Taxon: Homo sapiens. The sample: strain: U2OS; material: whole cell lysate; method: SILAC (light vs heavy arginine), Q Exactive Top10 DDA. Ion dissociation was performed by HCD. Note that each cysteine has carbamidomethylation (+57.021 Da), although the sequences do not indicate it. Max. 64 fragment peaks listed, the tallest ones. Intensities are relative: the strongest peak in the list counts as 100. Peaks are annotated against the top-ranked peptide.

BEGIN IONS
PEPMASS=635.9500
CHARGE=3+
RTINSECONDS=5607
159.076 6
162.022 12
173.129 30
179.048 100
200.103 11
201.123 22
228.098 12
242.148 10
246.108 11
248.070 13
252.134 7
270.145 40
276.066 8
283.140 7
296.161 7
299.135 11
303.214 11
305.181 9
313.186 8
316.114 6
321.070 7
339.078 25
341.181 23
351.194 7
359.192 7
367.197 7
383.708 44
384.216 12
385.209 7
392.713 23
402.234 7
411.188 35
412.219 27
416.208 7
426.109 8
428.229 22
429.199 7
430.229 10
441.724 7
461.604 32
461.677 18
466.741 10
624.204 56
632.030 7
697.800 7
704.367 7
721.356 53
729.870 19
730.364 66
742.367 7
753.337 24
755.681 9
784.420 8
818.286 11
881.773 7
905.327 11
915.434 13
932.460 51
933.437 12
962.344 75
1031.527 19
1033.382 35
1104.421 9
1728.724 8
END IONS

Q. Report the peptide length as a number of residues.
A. Its length is 19 residues.

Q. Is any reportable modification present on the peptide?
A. None.

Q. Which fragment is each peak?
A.
mz,ion
179.048,y1
962.344,y9
624.204,y5
270.145,b3-H2O
1033.382,y10
173.129,a2
339.078,y2
201.123,b2
818.286,y7
200.103,int AAG
905.327,y8
1104.421,y11
313.186,int IQA
426.109,y3
784.420,b8-H2O
321.070,y2-H2O

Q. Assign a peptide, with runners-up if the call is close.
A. {"ISSIQATTAAGSGHPTSCC": "99%"}